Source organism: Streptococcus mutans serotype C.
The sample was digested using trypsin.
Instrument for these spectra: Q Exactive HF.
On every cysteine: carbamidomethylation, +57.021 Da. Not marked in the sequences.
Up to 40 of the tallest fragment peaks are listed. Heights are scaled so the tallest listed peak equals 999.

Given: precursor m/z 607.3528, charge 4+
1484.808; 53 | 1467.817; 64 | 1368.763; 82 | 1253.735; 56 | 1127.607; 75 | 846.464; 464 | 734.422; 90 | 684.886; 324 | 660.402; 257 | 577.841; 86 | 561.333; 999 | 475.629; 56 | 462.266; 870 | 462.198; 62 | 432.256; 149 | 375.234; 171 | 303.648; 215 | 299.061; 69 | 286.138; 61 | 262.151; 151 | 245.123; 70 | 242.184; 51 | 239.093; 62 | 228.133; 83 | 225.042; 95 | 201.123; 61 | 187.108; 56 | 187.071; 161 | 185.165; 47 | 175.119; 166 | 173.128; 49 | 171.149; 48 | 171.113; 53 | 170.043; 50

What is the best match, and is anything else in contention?
IKEIKDSINIVDVIGEVVSLSR (confidence 99%)

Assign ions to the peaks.
171.113 is int IG; 173.128 is int SI-CO; 175.119 is y1+; 187.071 is int GE; 187.108 is int VS; 201.123 is int SI; 228.133 is int IN; 242.184 is b2+; 245.123 is y2-NH3+; 262.151 is y2+; 286.138 is int GEV; 375.234 is y3+; 462.266 is y4+; 561.333 is y5+; 577.841 is b10++; 660.402 is y6+; 684.886 is b12++; 734.422 is b13++; 846.464 is y8+; 1253.735 is b11+; 1368.763 is b12+; 1467.817 is b13+

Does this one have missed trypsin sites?
2 skipped, after K2 and K5.

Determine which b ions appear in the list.
b2, b10, b11, b12 and b13.

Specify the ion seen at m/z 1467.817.
The ion b13+ accounts for m/z 1467.817: the first 13 residues (IKEIKDSINIVDV), charge 1+.